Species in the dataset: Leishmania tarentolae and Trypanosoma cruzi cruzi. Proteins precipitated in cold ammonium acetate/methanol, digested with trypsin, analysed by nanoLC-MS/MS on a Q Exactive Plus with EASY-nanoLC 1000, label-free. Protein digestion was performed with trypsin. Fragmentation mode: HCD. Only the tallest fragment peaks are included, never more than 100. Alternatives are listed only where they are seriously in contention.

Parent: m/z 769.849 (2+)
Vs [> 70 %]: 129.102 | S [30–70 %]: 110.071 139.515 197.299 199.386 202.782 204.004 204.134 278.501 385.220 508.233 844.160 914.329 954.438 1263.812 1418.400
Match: RDIPNEDNAM[Oxidation]YGK, probability 0.90
Matched intensity: 36%; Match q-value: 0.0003; Measured neutral mass: 1537.683 Da; Order not shown by the fragments: R1-I3, P4-N8, A9-Y11, G12-K13
Peak labels:
y2	204.134
b3	385.220
b8	954.438
y1-H2O	129.102